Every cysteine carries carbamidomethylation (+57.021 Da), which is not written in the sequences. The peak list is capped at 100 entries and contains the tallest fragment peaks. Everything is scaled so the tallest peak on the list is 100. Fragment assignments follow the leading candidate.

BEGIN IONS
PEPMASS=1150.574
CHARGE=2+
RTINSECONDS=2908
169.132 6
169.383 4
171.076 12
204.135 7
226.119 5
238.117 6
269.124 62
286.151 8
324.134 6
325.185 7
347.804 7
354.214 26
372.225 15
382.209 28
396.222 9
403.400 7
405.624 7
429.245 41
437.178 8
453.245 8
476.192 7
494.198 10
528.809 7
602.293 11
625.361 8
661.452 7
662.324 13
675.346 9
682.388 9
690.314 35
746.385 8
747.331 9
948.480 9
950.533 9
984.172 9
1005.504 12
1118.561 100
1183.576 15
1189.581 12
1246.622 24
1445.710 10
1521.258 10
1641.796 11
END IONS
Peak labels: none made
Possible identities: not identified
Measured neutral mass: 2299.133 Da

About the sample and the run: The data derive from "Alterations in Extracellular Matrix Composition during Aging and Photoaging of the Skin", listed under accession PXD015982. Organism of origin: Homo sapiens. Experimental condition: material: skin, forearm (sun-exposed); extract: insoluble ECM fraction (CNBr digest). Enzyme used for proteolysis: trypsin. The instrument was LTQ Orbitrap Velos, and the fragmentation method was HCD.